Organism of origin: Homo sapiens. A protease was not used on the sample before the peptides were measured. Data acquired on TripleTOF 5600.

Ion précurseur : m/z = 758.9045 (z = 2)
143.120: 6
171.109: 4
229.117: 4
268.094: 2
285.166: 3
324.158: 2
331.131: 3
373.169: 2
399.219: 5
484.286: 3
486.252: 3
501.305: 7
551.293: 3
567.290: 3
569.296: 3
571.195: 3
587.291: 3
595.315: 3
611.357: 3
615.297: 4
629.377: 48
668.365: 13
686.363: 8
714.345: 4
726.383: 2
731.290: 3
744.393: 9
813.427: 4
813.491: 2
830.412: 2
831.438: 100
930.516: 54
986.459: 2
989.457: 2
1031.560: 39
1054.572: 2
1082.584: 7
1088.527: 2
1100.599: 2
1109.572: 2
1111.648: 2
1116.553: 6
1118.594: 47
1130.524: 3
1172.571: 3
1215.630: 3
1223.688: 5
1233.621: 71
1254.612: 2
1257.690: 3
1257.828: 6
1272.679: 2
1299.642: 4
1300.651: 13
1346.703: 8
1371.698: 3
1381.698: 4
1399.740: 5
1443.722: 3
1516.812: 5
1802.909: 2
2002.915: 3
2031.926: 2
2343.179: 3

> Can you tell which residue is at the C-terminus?
Valine, V.

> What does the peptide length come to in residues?
The peptide has 14 residues.

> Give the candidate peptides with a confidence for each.
GIIDSTVSDQRQVV [confident]

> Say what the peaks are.
a2+ (143.120), b2+ (171.109), int ID (229.117), int QR (285.166), int SDQ (331.131), b4+ (399.219), y4-NH3+ (484.286), b5+ (486.252), y4+ (501.305), y10-NH3++ (551.293), b6-H2O+ (569.296), b6+ (587.291), y5+ (629.377), b7-H2O+ (668.365), b7+ (686.363), y6-H2O+ (726.383), y6+ (744.393), y7-H2O+ (813.427), y7+ (831.438), y8+ (930.516), y9+ (1031.560), y10-H2O+ (1100.599), y10+ (1118.594), b11+ (1172.571), y11-H2O+ (1215.630), y11+ (1233.621), b12+ (1300.651), y12+ (1346.703), b13-H2O+ (1381.698), b13+ (1399.740), p+ (1516.812)